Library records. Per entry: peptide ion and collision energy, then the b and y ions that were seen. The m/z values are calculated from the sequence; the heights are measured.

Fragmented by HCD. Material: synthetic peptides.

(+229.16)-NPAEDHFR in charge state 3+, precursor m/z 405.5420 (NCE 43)
175.119	13	y1
230.127	4	y3 2+
322.187	12	y2
344.213	100	b1
441.266	4	b2
459.246	14	y3
512.303	3	b3
574.273	2	y4
703.316	2	y5

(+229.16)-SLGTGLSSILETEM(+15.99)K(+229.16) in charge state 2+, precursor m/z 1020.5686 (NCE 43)
317.202	100	b1
376.276	52	y1
430.286	45	b2
487.308	48	b3
588.355	55	b4
598.326	5	y8 2+
645.377	60	b5
753.401	4	y4
758.461	39	b6
845.493	35	b7
882.444	4	y5
932.525	49	b8
1045.609	30	b9
1158.693	18	b10
1287.736	14	b11
1388.783	9	b12
1517.826	3	b13

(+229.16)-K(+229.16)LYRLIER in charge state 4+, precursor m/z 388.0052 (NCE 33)
175.119	100	y1
209.126	3	y3 2+
265.668	3	y4 2+
294.218	35	b1 2+
304.162	61	y2
340.564	65	b4 3+
343.719	2	y5 2+
350.760	92	b2 2+
378.258	13	b5 3+
415.953	15	b6 3+
417.246	76	y3
425.251	11	y6 2+
432.291	62	b3 2+
458.967	65	b7 3+
481.793	27	y7 2+
530.330	59	y4

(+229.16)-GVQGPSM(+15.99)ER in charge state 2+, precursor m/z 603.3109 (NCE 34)
175.119	100	y1
287.192	31	b1
304.162	18	y2
386.260	53	b2
451.197	1	y3
514.319	68	b3
635.282	4	y5
668.393	5	b5
692.303	9	y6
755.425	44	b6
902.460	8	b7
919.430	4	y8
1031.503	10	b8

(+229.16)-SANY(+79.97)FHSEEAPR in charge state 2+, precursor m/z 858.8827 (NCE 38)
175.119	75	y1
272.172	68	y2
317.202	52	b1
343.209	100	y3
388.239	30	b2
472.251	54	y4
502.282	38	b3
515.223	38	b6 2+
558.739	22	b7 2+
601.294	14	y5
623.261	20	b8 2+
687.782	41	b9 2+
688.326	43	y6
723.300	25	b10 2+
745.312	28	b4
825.385	40	y7
892.380	40	b5
972.453	13	y8
1029.439	13	b6
1245.514	12	b8
1329.526	14	y10
1374.557	19	b9
1400.563	16	y11
1542.646	23	b11

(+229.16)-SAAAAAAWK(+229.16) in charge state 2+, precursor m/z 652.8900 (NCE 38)
317.202	26	b1
376.276	100	y1
388.239	29	b2
459.276	33	b3
530.314	39	b4
562.355	37	y2
601.351	54	b5
633.392	28	y3
672.388	46	b6
704.429	24	y4
743.425	49	b7
775.466	18	y5
846.503	22	y6
917.541	15	y7

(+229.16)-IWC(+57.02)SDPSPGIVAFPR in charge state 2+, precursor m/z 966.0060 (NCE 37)
175.119	4	y1
272.172	7	y2
343.254	32	b1
419.240	2	y3
490.277	3	y4
529.334	9	b2
589.346	3	y5
689.364	6	b3
702.430	1	y6
759.451	1	y7
776.396	2	b4
856.504	15	y8
891.423	44	b5
943.536	3	y9
1040.589	100	y10
1075.508	8	b7
1155.616	2	y11
1229.582	6	b9
1242.648	4	y12
1342.666	3	b10
1402.678	5	y13
1441.735	2	b11
1588.758	10	y14